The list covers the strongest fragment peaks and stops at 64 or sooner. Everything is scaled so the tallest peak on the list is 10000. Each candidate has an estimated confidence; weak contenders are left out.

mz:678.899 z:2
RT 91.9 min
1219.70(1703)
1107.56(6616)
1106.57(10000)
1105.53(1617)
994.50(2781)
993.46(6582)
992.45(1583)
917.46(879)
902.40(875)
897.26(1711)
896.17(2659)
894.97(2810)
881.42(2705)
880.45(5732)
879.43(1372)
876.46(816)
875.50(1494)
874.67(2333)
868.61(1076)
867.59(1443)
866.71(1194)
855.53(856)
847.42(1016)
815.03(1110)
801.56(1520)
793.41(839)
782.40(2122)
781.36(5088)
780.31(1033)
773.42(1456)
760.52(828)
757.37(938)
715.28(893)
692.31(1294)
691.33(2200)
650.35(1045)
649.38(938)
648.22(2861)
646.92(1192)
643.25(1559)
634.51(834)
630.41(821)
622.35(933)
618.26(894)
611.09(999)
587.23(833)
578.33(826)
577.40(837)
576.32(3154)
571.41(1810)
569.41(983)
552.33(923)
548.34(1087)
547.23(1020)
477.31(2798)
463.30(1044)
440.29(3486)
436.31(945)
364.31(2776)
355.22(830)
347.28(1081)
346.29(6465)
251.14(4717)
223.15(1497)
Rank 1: HLLLVDPEGVVR(+10) (confidence 0.99)
Mods: a heavy SILAC label on R12
Theoretical neutral mass: 1355.7801 Da
Matched intensity: 59%
Backbone bonds with an ion: 8 of 11
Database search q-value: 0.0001
Measured neutral mass: 1355.783 Da
Ions assigned:
* 223.15 = a_2
* 251.14 = b_2
* 346.29 = b_6^2+ or b_3-18
* 364.31 = b_3
* 440.29 = y_4
* 477.31 = b_4
* 548.34 = a_5
* 569.41 = y_5
* 576.32 = b_5
* 577.40 = b_5 isotope
* 691.33 = b_6
* 692.31 = b_6 isotope
* 781.36 = y_7
* 782.40 = y_7 isotope
* 880.45 = y_8
* 881.42 = y_8 isotope
* 917.46 = b_8
* 993.46 = y_9
* 994.50 = y_9 isotope
* 1106.57 = y_10
* 1107.56 = y_10 isotope
* 1219.70 = y_11

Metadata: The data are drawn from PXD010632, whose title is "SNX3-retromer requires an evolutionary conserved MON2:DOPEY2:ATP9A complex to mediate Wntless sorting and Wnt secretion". Sample species: Homo sapiens. The sample: strain: RPE-1; material: cell lysate; extract: GFP nanotrap immunoprecipitation; silac channels: GFP (light), GFP-SNX3 (medium), GFP-SNX12 (heavy). Proteolytic enzyme: trypsin. Note that the data were acquired on LTQ Orbitrap Velos with CID fragmentation. Fragments were measured at unit resolution, so match them within 0.5 m/z.